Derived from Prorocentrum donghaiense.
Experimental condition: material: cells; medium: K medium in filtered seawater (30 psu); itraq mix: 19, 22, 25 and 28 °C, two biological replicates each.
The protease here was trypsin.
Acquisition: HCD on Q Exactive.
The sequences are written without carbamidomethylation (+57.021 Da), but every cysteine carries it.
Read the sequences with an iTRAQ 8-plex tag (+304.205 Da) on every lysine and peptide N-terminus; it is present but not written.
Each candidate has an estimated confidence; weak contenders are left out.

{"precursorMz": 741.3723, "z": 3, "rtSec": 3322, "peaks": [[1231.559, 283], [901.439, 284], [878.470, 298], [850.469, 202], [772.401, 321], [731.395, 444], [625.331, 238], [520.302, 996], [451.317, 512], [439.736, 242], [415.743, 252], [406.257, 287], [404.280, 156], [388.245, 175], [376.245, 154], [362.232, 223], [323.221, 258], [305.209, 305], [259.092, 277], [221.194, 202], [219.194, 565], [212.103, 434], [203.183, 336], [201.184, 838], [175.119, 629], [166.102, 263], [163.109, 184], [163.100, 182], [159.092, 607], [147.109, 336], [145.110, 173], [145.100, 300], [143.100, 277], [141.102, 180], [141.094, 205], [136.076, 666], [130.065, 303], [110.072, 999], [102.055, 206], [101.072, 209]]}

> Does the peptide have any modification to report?
No, nothing to report.

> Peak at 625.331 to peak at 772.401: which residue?
The residue matching the gap of 147.070 is phenylalanine (F), residue mass 147.068.

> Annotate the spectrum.
ion	m/z
y1	175.119
y5	625.331
y6	772.401
y7	901.439
y10	1231.559
b1	406.257
b2	520.302
b4	731.395
b5	878.470
a5	850.469
E immonium	102.055
Y immonium	136.076

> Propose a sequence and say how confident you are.
TNPNFLSNEEFSSYLR [very strong, 99%]

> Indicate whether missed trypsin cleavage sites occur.
Missed sites: 0.

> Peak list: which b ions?
b1, b2, b4 and b5.

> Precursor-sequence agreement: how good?
The theoretical value, m/z 741.3725, yields a relative error of -0.3 ppm.

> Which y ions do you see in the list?
y1, y5, y6, y7 and y10.